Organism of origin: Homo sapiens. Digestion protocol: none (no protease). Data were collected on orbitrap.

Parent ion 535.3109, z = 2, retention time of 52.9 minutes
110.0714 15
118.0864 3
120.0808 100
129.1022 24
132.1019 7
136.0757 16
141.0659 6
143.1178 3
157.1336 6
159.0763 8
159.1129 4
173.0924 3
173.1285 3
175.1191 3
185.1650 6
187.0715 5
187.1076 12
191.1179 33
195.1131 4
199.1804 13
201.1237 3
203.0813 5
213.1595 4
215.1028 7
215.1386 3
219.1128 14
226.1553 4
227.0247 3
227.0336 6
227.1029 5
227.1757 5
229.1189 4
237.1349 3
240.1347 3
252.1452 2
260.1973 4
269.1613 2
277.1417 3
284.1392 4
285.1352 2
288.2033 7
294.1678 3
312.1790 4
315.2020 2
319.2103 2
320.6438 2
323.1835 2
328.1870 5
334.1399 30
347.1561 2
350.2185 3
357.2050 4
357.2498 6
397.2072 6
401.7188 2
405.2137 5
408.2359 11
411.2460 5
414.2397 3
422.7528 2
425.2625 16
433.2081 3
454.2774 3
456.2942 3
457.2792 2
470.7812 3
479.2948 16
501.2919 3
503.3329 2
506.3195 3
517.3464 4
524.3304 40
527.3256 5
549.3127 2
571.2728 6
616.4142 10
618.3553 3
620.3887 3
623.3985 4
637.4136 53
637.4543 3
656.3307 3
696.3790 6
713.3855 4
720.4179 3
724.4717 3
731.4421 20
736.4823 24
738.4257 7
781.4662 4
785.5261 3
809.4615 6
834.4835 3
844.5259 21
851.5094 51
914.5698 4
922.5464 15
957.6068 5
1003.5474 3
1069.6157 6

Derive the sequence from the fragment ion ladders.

The neutral mass is 1068.607 Da for the 2+ precursor at m/z 535.3109.

y series | from C-terminus | start H2O + H+ (19.018):
y1 132.1019: +113.0841 = L/I
y2 288.2033: +156.1014 = R
y3 425.2625: +137.0592 = H
y4 524.3304: +99.0679 = V
y5 637.4136: +113.0832 = L/I
y6 736.4823: +99.0687 = V
y7 851.5094: +115.0271 = D
y8 922.5464: +71.0370 = A
How far from the last y ion to MH+? 147.07 = F

Here is the b series, read from the N-terminus and starting from a proton (1.007):
b2 219.1128: +218.1055 = a gap that fits A + F (order open)
b3 334.1399: +115.0271 = D
b4 433.2081: +99.0682 = V

The matched peptide reads FADVLVHRL and has a calculated mass of 1068.608 Da. The ladders do not distinguish L from I.

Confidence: 99%
Labelled peaks: imm(H) 110.0714, imm(F) 120.0808, y1 132.1019, internal AD-CO 159.0763, internal VL-CO 185.1650, internal AD 187.0715, internal DV-CO 187.1076, a2 191.1179, internal VL 213.1595, internal DV 215.1028, b2 219.1128, internal VH 237.1349, y2 288.2033, internal HR 294.1678, y5++ 319.2103, internal DVL 328.1870, b3 334.1399, internal LVH 350.2185, a4 405.2137, y3-NH3 408.2359, y3 425.2625, b4 433.2081, y4-H2O 506.3195, y4 524.3304, y5-NH3 620.3887, y5 637.4136, y6 736.4823, y7-NH3 834.4835, y7 851.5094, y8 922.5464, precursor 1069.6157